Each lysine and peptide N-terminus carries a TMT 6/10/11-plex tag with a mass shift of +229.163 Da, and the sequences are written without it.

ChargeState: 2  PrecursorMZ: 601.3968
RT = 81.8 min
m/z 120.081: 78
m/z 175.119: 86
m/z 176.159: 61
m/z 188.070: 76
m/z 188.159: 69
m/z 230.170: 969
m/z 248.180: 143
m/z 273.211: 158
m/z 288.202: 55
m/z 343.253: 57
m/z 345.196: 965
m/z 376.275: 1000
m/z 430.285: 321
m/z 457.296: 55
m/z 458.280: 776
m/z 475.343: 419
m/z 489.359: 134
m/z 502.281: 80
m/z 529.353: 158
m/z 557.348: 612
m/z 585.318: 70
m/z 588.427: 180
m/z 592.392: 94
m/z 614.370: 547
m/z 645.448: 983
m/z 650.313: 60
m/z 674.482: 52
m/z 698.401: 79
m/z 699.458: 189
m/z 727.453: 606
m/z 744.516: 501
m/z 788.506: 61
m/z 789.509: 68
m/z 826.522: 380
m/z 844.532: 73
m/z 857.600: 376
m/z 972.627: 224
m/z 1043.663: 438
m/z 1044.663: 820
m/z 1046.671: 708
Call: DLVGLVK (99%)
Modified residues: only the fixed ones; Matched intensity: 71%; Protein match: Piezo-type mechanosensitive ion channel component (Piezo, M9MSG8); Position in protein: 964-970; Residues whose order the peaks leave open: none
Peak labels: intact tag = 230.170; b1 = 345.196; y1 = 376.275; a2 = 430.285; b2 = 458.280; y2 = 475.343; a3 = 529.353; b3 = 557.348; y3 = 588.427; parent-H2O++ = 592.392; b4 = 614.370; y4 = 645.448; a5 = 699.458; b5 = 727.453; y5 = 744.516; b6 = 826.522; y6 = 857.600

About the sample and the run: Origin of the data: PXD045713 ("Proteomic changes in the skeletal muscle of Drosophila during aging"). In terms of species, the sample is from Drosophila melanogaster. Conditions of this sample: run type: fraction series; strain: w1118; material: thorax (skeletal muscle), male; mixed conditions: age 1 week and 8 weeks; fraction: 2. Digestion of the proteins employed trypsin. For these measurements the instrument was Orbitrap Fusion and fragmentation was done by HCD.